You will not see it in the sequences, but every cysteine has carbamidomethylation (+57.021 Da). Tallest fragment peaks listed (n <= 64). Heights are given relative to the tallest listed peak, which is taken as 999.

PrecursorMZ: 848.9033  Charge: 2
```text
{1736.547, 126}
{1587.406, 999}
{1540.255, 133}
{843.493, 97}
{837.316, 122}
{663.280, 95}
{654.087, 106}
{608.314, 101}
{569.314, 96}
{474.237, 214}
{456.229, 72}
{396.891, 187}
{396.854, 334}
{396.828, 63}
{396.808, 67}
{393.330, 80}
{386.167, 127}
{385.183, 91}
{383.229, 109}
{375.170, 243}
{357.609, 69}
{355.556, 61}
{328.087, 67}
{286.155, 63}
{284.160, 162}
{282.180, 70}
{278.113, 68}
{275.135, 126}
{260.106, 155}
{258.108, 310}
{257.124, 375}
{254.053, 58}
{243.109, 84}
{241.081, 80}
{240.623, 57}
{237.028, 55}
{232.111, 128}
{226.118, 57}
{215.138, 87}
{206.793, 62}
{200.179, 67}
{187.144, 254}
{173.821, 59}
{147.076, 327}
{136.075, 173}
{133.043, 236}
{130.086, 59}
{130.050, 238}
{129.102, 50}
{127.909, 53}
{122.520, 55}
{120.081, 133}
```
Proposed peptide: TLCVLMGEIYNQQQ [probable, 90%]
Chemical formula: C72H117N19O24S2
Theoretical neutral mass: 1695.7960 Da
Neutral mass: 1695.792 Da
Order not shown by the fragments: T1-L2, L5-Q12
Assignments: y1-NH3 130.050, C(cam) immonium 133.043, Y immonium 136.075, y1 147.076, a2 187.144, b2 215.138, y2-H2O 257.124, y2-NH3 258.108, y2 275.135, b3 375.170, y3-H2O 385.183, y3-NH3 386.167, b4-H2O 456.229, b4 474.237, b5-H2O 569.314

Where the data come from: Species of origin: Schistosoma mansoni. The digesting enzyme was trypsin. Tandem mass spectra were obtained on Q Exactive HF.